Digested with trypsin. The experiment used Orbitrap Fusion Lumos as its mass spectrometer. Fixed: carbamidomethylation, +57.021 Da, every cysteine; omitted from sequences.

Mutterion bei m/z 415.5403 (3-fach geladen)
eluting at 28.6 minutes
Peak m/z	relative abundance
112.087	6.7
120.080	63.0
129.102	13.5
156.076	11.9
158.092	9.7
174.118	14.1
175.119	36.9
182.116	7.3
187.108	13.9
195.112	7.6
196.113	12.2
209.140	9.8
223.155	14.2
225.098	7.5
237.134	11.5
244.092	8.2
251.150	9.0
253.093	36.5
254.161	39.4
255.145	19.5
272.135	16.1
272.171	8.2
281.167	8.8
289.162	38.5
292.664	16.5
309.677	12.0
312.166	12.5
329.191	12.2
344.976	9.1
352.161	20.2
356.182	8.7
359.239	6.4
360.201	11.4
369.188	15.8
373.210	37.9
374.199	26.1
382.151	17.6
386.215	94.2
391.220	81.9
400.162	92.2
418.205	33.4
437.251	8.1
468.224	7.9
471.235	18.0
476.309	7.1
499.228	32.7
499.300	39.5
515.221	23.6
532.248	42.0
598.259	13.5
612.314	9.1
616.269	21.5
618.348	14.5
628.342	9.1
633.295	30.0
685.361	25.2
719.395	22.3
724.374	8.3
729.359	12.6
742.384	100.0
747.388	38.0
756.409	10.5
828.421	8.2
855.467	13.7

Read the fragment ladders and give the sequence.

At charge 3+, a precursor m/z of 415.5403 gives a neutral mass of 1243.599 Da.

y ions, from the C-terminus, starting at water plus a proton (19.018):
y1 175.119: +156.101 = R
y2 289.162: +114.043 = N
y3 418.205: +129.043 = E
y4 532.248: +114.043 = N
y5 633.295: +101.047 = T
From the final y ion to the whole peptide (MH+): 611.31 = a stretch of undetermined residues

b series (read from the N-terminus; start 1.007, a proton):
b? 400.162: +399.155 = a stretch of undetermined residues
b? 499.228: +99.066 = V
b? 612.314: +113.086 = L/I

Reading, N- to C-terminus: [gap 399.155]VLTNENR (unresolved stretches are given as masses). Each L may be isoleucine.

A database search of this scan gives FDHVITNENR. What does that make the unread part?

399.155 = FDH (calculated 399.154)
Total: 1243.595 Da calculated, 1243.599 Da from the precursor.

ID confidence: confident, 99%
Fragment annotation:
  112.087 R-NH3 immonium
  120.080 F immonium
  158.092 y1-NH3
  175.119 y1
  272.135 y2-NH3
  289.162 y2
  352.161 DHV internal
  382.151 b3-H2O
  400.162 b3
  418.205 y3
  471.235 a4
  499.228 b4
  515.221 y4-NH3
  532.248 y4
  612.314 b5
  616.269 y5-NH3
  633.295 y5
  729.359 y6-NH3
  828.421 y7-NH3
Apparently also in the isolation window: RPHLGGELGGPR, 3+, precursor 415.90. Ions: b2 254.161, y2 272.171, y3 329.191, y4 386.215, b3 391.220, y5 499.300, b6 618.348, y6 628.342, y7 685.361, y8 742.384, b7 747.388, y9 855.467